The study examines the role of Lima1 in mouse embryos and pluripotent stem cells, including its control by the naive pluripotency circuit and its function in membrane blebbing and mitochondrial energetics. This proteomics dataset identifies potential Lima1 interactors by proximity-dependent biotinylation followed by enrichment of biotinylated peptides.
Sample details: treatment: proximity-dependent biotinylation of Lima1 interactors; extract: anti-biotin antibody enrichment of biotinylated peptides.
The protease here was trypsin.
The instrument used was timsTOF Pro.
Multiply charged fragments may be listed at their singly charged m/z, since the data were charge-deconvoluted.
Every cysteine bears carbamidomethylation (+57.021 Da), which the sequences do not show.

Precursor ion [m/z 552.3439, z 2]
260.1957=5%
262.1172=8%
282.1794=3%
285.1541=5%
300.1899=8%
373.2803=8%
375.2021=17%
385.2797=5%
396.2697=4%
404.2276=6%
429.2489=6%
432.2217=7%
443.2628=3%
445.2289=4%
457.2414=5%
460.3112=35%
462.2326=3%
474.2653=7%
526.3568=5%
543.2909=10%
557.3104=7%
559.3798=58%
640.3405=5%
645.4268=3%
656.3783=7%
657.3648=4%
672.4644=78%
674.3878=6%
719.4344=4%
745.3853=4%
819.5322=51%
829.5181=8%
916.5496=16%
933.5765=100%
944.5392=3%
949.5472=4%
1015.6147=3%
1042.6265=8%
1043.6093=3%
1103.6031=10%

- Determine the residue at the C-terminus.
  Lysine, K.

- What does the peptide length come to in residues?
  Its length is 10 residues.

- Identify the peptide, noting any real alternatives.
  AVNFLVSLLK, probability 99%

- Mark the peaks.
  933.5765 = y8+, 672.4644 = y6+, 559.3798 = y5+, 819.5322 = y7+, 460.3112 = y4+, 375.2021 = NFL internal, 916.5496 = y8-NH3+, 300.1899 = LVS internal, 373.2803 = y3+, 262.1172 = NF internal, 432.2217 = b4+, 404.2276 = a4+, 285.1541 = b3+, 260.1957 = y2+, 282.1794 = LVS-H2O internal, 1015.6147 = y9-NH3+

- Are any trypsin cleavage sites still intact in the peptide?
  No site was missed.

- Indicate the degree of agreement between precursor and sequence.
  Calculation gives m/z 552.3448, hence an error of -1.6 ppm.

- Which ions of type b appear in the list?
  b3 and b4.